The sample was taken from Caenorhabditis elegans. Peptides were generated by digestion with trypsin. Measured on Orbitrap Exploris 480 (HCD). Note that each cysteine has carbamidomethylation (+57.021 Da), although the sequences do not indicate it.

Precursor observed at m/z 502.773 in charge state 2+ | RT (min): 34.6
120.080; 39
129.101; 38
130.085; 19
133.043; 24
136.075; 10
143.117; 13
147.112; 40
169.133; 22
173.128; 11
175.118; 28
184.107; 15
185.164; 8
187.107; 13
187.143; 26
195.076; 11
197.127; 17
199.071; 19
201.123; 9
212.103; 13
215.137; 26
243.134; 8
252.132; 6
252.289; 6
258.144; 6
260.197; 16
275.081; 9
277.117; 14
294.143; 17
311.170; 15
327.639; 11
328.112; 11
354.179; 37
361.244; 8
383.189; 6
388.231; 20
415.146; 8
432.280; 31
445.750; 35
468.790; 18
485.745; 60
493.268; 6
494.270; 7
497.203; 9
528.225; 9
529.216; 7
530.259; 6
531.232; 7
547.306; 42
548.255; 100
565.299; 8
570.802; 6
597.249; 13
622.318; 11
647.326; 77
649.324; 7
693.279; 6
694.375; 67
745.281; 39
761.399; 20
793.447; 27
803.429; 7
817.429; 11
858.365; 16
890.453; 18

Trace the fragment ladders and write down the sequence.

The precursor, m/z 502.773 with charge state 2+, has neutral mass 1003.531 Da.

y-ion ladder, read starting at the C-terminus, from H2O plus a proton (19.018):
y1 147.112: +128.094 = K
y2 260.197: +113.085 = L/I
y3 361.244: +101.047 = T
y4 432.280: +71.036 = A
y5 547.306: +115.026 = D
y6 694.375: +147.069 = F
y7 793.447: +99.072 = V
From the final y ion to the full peptide (MH+): 211.09 = a gap that fits N + P (order open)

Reading the b ions from the N-terminus, with a proton (1.007) as the start:
b2 212.103: +211.096 = a gap that fits N + P (order open)
b3 311.170: +99.067 = V

Combined: <gap 211.096>VFDATLK. These steps give only the mass of each gap. L = Leu or Ile.

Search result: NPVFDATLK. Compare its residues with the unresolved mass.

NP weighs 211.096, for the gap of 211.096.
Its calculated mass is 1003.534 Da, and the precursor gives 1003.531.

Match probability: 99%
Fragment matches: {"694.375": "y6", "547.306": "y5", "147.112": "y1", "120.080": "Imm-F", "129.101": "y1-H2O", "445.750": "y8 2+", "432.280": "y4", "793.447": "y7", "130.085": "y1-NH3", "294.143": "b3-NH3", "260.197": "y2", "184.107": "a2", "311.170": "b3", "212.103": "b2", "195.076": "b2-NH3", "361.244": "y3", "530.259": "int. PVFDA"}